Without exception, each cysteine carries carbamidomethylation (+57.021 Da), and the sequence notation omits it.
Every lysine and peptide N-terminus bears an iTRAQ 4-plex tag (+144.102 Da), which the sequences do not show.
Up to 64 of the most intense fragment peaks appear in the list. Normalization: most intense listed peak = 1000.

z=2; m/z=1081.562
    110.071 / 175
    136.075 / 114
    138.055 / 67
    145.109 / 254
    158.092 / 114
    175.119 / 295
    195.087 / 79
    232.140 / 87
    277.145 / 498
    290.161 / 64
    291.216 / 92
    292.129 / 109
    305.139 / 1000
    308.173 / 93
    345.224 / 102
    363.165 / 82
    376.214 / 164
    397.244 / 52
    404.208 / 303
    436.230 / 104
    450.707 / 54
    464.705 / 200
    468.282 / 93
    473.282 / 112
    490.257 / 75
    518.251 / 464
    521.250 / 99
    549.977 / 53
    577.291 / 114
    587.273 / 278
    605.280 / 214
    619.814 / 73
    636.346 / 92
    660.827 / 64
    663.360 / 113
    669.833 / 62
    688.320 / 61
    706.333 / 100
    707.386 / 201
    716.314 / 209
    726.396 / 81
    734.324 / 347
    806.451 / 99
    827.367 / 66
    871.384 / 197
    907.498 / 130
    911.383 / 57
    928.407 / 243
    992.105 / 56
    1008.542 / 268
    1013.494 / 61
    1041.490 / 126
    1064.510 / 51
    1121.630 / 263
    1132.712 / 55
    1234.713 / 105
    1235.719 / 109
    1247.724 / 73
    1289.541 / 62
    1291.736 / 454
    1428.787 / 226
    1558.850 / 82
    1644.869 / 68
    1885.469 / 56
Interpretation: CVNSEHGLLTTVAYQLGR - 0.99
Intensity explained: 82%; Backbone bonds with an ion: 17 of 17; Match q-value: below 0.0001; Source protein: glycerol kinase (Gykl1, Q8C635); Location: 293-310; Protein's organism: Mus musculus; Residues whose order the peaks leave open: none
Ions assigned: 305.139 is b1; 277.145 is a1; 518.251 is b3; 1291.736 is y12; 734.324 is b5; 404.208 is b2; 175.119 is y1; 587.273 is b4-H2O; 1008.542 is y9; 1121.630 is y10; 145.109 is whole tag; 928.407 is b7; 1428.787 is y13; 605.280 is b4; 716.314 is b5-H2O; 707.386 is y6; 871.384 is b6; 110.071 is Imm-H; 376.214 is a2; 907.498 is y8; 1041.490 is b8; 577.291 is a4; 136.075 is Imm-Y; 158.092 is y1-NH3; 473.282 is y4; 292.129 is int YQ; 1235.719 is y11 isotope; 1234.713 is y11; 345.224 is y3; 706.333 is a5; 806.451 is y7; 308.173 is int HGL; 636.346 is y5; 232.140 is y2; 363.165 is int AYQ; 195.087 is int HG; 490.257 is a3; 1644.869 is y15; 669.833 is b11-H2O^2+; 1013.494 is a8; 911.383 is b7-NH3

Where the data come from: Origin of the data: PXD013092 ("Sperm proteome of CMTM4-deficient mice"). Species: Mus musculus. Sample details: material: sperm; itraq mix: Cmtm4 knockout and wild type. Digestion: trypsin. Note that the instrument was Q Exactive.